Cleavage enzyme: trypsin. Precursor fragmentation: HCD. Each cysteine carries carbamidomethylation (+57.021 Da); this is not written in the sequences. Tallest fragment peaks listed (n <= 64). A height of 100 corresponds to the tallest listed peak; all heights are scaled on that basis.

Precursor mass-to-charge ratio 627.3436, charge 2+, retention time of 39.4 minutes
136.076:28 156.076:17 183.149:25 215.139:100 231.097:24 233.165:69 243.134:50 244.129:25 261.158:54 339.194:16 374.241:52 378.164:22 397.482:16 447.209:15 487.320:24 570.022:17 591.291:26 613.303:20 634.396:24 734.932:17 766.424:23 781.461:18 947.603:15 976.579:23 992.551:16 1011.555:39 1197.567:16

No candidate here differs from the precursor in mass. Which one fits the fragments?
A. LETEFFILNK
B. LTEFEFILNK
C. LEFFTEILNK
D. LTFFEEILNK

The answer is A, LETEFFILNK. Per candidate, the matched b and y ions number 7 for A, 5 for B, 5 for C and 4 for D.

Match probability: 99%
Peak annotations:
- 215.139: a2
- 231.097: int. ET
- 243.134: b2
- 244.129: y2-NH3
- 261.158: y2
- 374.241: y3
- 487.320: y4
- 634.396: y5
- 781.461: y6
- 1011.555: y8